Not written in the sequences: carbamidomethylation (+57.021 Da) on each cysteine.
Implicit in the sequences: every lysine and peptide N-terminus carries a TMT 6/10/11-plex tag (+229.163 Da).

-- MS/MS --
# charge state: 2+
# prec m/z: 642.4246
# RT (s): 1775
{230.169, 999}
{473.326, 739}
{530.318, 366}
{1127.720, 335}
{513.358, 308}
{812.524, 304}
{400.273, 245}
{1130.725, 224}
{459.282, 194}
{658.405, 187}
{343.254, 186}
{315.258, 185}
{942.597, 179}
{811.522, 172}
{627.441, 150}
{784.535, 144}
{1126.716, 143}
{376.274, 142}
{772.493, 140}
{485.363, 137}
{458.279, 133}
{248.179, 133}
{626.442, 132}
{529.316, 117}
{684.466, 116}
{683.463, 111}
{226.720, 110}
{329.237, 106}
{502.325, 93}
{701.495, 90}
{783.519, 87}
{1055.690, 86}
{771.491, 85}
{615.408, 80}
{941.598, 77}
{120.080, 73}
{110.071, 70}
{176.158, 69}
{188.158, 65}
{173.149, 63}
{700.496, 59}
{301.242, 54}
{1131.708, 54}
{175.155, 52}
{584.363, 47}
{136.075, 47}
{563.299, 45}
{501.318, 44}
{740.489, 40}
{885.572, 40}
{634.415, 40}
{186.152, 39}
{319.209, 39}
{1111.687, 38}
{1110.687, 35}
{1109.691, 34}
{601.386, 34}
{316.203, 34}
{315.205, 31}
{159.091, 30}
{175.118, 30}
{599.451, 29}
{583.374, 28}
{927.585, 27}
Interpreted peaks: 230.17 is tag ion, 473.33 is y(2), 513.36 is b(3), 400.27 is b(2), 658.41 is y(4), 343.25 is b(1), 315.26 is a(1), 811.52 is b(6), 376.27 is y(1), 485.36 is a(3), 626.44 is b(4), 683.46 is b(5), 783.52 is a(6), 771.49 is y(5), 941.60 is y(7), 584.36 is y(3)-NH3, 601.39 is y(3), 583.37 is y(3)-H2O
Candidates:
- LGLLGQPK - 99%
Modifications: only the fixed ones | Chemical formula: C54[13C]8H108N12[15N]2O14 | Mass error: -2.5 ppm | From protein: Aspartyl protease AED3 (AED3, O04496) | Measured neutral mass: 1282.835 Da

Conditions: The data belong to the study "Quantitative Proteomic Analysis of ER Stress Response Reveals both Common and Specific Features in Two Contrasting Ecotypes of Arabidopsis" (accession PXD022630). Species of origin: Arabidopsis thaliana. Sample conditions: material: whole seedlings. Proteins were digested with trypsin. Mass spectrometer Q Exactive, fragmentation HCD.